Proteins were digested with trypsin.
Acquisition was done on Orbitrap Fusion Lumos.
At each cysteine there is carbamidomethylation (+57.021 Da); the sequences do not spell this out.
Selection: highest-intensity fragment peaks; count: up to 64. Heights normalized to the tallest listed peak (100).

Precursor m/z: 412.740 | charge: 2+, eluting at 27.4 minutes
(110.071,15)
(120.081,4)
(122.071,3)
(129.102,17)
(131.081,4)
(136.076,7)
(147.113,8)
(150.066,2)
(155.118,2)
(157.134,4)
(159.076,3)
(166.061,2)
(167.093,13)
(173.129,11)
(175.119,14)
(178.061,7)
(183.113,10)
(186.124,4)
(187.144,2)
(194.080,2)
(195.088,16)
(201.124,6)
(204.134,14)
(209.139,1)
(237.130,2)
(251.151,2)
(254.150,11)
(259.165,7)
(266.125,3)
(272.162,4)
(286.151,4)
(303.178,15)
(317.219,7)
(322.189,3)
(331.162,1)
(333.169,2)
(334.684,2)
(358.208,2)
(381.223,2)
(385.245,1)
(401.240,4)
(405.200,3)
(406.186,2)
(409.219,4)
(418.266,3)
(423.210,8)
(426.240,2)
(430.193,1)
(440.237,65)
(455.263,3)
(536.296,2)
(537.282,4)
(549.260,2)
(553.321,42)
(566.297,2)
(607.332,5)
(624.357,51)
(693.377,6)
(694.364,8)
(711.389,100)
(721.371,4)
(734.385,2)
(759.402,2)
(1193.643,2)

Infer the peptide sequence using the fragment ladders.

Since the precursor at m/z 412.740 has charge 2+, its neutral mass is 823.465 Da.

Start at 19.018 (water plus a proton) and follow the y series from the C-terminus:
y1 175.119: +156.101 = R
y2 303.178: +128.059 = Q
y3 440.237: +137.059 = H
y4 553.321: +113.084 = L/I
y5 624.357: +71.036 = A
y6 711.389: +87.032 = S
Interval from the last y ion to the full peptide (MH+): 113.08 = L/I

b ladder (N-terminus first), start = proton (1.007):
b2 201.124: +200.117 = tentatively L/I + S, or T + V, order unknown
b3 272.162: +71.038 = A
b4 385.245: +113.083 = L/I
MH+ - H2O - last b ion: 421.22 = a gap of unknown composition

With a calculated mass of 823.466 Da, LSALHQR is the matched peptide. The masses do not tell L from I, so that choice is not read from the ladders.

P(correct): 99%
Peak identities: {"y1 +R": 175.12, "y2 +Q": 303.18, "y3 +H": 440.24, "y4 +L": 553.32, "y5 +A": 624.36, "y6 +S": 711.39, "b2 +LS": 201.12, "b3 +A": 272.16, "b4 +L": 385.25, "y2-NH3": 286.15, "y3-NH3": 423.21, "y4-NH3": 536.30, "y5-NH3": 607.33, "y6-H2O": 693.38, "y6-NH3": 694.36, "b2-H2O": 183.11, "b3-H2O": 254.15, "a2": 173.13, "internal SA-CO": 131.08, "internal SA": 159.08, "internal LH": 251.15, "internal HQ": 266.13, "internal ALH": 322.19, "internal SALH": 409.22, "immonium H": 110.07}